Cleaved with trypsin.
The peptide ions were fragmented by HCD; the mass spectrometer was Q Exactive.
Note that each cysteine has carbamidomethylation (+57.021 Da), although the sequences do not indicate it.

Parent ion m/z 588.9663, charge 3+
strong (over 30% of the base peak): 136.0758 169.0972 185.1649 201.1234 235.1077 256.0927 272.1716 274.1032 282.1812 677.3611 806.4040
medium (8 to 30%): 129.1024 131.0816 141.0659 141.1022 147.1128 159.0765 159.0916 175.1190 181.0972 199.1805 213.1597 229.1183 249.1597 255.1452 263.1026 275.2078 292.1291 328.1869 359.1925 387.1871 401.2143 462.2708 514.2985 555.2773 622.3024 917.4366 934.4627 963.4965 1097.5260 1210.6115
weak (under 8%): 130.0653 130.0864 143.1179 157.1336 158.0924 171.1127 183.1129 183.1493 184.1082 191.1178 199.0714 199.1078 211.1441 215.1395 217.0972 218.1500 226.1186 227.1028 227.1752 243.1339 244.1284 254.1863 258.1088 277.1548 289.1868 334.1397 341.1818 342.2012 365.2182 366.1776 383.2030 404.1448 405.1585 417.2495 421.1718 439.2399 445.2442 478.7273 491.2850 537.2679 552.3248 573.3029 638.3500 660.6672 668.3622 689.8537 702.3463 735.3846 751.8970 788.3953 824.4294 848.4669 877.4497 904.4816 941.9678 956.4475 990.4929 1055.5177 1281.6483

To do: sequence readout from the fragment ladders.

Precursor m/z = 588.9663, charge = 3+, neutral mass = 1763.877 Da.

For the y series, read from the C-terminus and start from water plus a proton (19.018):
y1 175.1190: +156.1012 = R
y2 272.1716: +97.0526 = P
y3 401.2143: +129.0427 = E
y4 514.2985: +113.0842 = L/I
y5 677.3611: +163.0626 = Y
y6 806.4040: +129.0429 = E
y7 934.4627: +128.0587 = Q
y8 1097.5260: +163.0633 = Y
y9 1210.6115: +113.0855 = L/I
y10 1281.6483: +71.0368 = A
Remaining mass between the last y ion and MH+: 483.24 = a stretch of undetermined residues

b ladder (N-terminus first), start = proton (1.007):
b2 159.0765: +158.0692 = possibly A + S, or G + T (order not shown)
b3 274.1032: +115.0267 = D
b4 387.1871: +113.0839 = L/I
b6 555.2773: +168.0902 = possibly A + P (order not shown)
b7 668.3622: +113.0849 = L/I

From b 387.1871, y 1281.6483 and the neutral mass: 97.06 = P

Partial sequence: {158.0692}DLPALYQEYLEPR. Any L could be I.

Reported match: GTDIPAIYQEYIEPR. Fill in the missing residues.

GT accounts for the 158.0692 gap (calc. 158.069).
Peptide mass: 1763.873 Da (calculated).

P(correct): 0.99
Fragment assignments: 131.0816 (a2), 136.0758 (imm. Y), 141.0659 (b2-H2O), 141.1022 (internal PA-CO), 158.0924 (y1-NH3), 159.0765 (b2), 169.0972 (internal PA), 175.1190 (y1), 183.1493 (internal IP-CO), 199.1078 (internal EP-CO), 201.1234 (internal DI-CO), 211.1441 (internal IP), 215.1395 (internal IE-CO), 227.1028 (internal EP), 229.1183 (internal DI), 243.1339 (internal IE), 249.1597 (internal IY-CO), 255.1452 (y2-NH3), 256.0927 (b3-H2O), 258.1088 (internal QE), 272.1716 (y2), 274.1032 (b3), 277.1548 (internal IY), 282.1812 (internal IPA), 292.1291 (internal YQ), 359.1925 (a4), 383.2030 (y3-H2O), 387.1871 (b4), 401.2143 (y3), 421.1718 (internal YQE), 445.2442 (internal PAIY), 514.2985 (y4), 537.2679 (b6-H2O), 555.2773 (b6), 573.3029 (internal PAIYQ), 668.3622 (b7), 677.3611 (y5), 689.8537 (y11²⁺), 702.3463 (internal PAIYQE), 788.3953 (y6-H2O), 806.4040 (y6), 917.4366 (y7-NH3), 934.4627 (y7), 1097.5260 (y8), 1210.6115 (y9), 1281.6483 (y10)